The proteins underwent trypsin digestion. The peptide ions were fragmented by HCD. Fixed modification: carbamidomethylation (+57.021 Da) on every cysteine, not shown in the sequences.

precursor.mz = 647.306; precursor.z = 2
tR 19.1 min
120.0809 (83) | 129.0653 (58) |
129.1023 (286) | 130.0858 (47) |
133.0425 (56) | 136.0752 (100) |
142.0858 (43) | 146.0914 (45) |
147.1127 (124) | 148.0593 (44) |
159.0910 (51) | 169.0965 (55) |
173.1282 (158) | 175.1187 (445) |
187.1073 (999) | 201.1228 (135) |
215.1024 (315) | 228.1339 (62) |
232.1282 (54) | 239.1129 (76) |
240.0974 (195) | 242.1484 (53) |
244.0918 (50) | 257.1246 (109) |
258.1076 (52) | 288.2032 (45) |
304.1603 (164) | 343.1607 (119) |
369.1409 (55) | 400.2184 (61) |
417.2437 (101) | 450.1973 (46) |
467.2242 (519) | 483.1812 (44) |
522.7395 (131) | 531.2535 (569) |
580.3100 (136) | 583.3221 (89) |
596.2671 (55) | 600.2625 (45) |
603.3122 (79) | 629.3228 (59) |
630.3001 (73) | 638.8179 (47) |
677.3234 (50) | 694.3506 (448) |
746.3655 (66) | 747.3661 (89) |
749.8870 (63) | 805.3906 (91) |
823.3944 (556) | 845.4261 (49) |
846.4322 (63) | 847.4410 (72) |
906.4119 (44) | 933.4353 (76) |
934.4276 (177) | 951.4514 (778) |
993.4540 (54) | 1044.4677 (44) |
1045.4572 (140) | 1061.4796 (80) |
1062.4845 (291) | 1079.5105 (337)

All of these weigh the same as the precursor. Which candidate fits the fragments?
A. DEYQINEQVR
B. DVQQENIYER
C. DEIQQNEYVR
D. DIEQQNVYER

Answer: B
b and y ions that find a matching peak: 1 for A, 11 for B, 1 for C and 3 for D.

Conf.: firm, 99%
Peak assignments: 136.0752 [Imm-Y], 175.1187 [y1+], 187.1073 [a2+], 215.1024 [b2+], 228.1339 [VQ internal], 240.0974 [QE-H2O internal], 244.0918 [EN internal], 257.1246 [QQ internal], 258.1076 [QE internal], 304.1603 [y2+], 343.1607 [b3+], 450.1973 [y3-NH3+], 467.2242 [y3+], 531.2535 [y8-H2O++], 580.3100 [y4+], 600.2625 [b5+], 677.3234 [y5-NH3+], 694.3506 [y5+], 805.3906 [y6-H2O+], 823.3944 [y6+], 933.4353 [y7-H2O+], 934.4276 [y7-NH3+], 951.4514 [y7+], 1062.4845 [y8-NH3+], 1079.5105 [y8+]